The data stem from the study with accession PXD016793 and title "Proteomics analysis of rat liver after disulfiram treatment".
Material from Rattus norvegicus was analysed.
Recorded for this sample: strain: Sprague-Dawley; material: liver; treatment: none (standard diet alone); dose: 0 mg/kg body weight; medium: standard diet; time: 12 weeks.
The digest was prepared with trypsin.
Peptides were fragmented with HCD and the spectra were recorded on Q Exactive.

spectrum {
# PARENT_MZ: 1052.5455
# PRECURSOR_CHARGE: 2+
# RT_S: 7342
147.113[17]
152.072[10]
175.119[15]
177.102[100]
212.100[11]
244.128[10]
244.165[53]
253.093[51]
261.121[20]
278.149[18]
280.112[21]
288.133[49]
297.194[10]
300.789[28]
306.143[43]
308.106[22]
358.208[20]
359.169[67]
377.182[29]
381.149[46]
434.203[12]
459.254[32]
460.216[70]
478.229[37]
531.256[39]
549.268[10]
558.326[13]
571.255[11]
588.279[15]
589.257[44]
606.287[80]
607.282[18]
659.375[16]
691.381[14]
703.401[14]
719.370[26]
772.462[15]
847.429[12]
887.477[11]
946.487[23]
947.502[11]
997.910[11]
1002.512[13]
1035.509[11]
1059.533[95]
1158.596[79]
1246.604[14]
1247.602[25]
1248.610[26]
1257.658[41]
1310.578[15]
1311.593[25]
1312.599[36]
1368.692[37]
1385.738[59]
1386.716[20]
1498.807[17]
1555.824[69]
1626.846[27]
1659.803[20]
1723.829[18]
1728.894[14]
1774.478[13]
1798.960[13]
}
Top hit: [Carbamidomethyl]-FTATAGIQVVGDDLTVTNPK - 0.50
Ions assigned:
- 147.113: y_1
- 177.102: a_1
- 244.128: int ATA
- 244.165: y_2
- 278.149: a_2
- 288.133: b_2-H2O
- 306.143: b_2
- 358.208: y_3
- 359.169: b_3-H2O
- 377.182: b_3
- 459.254: y_4
- 460.216: b_4-H2O
- 478.229: b_4
- 531.256: b_5-H2O
- 549.268: b_5
- 558.326: y_5
- 588.279: b_6-H2O
- 606.287: b_6
- 659.375: y_6
- 691.381: a_7
- 719.370: b_7
- 772.462: y_7
- 847.429: b_8
- 887.477: y_8
- 946.487: b_9
- 1002.512: y_9
- 1059.533: y_10
- 1158.596: y_11
- 1257.658: y_12
- 1368.692: y_13-NH3
- 1385.738: y_13
- 1498.807: y_14
- 1555.824: y_15
- 1626.846: y_16
- 1728.894: b_17-H2O
- 1798.960: y_18